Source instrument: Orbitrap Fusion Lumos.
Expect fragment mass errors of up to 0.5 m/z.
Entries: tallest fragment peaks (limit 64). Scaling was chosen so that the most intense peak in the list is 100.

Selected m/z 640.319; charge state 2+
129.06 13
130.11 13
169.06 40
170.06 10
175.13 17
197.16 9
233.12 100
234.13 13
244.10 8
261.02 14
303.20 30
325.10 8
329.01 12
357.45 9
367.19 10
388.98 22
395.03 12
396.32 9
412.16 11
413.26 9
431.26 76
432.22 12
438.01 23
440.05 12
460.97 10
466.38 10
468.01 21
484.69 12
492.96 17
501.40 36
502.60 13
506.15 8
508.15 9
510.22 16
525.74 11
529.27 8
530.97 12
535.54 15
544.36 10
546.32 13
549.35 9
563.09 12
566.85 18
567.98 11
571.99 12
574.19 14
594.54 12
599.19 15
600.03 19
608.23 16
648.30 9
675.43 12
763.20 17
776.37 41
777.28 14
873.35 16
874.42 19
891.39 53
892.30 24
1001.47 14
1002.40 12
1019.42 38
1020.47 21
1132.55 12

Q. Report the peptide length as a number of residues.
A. Its length is 10 residues.

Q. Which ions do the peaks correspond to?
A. y2 +RK 303.20; y3 +K 431.26; y4 +D 546.32; y5 +E 675.43; y6 +T 776.37; y7 +D 891.39; y8 +Q 1019.42; y8 2+ 510.22; y9 +L 1132.55; y9 2+ 566.85; b2 +M[Oxidation]L 261.02; y1-H2O 129.06; y4-NH3 529.27; y7-H2O 873.35; y7-NH3 874.42; y8-H2O 1001.47; y8-H2O 2+ 501.40; a2 233.12; y3 iso1 432.22; y6 iso1 777.28; y7 iso1 892.30; y8 iso1 1020.47

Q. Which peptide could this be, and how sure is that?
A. M[Oxidation]LQDTEDKRK, probability 99%

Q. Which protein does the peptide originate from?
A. Actin-binding protein WASF1 (Wasf1, Q5BJU7), residues 165 to 174.

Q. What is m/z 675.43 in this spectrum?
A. At m/z 675.43: y5, corresponding to the last 5 residues (EDKRK), charge 1+.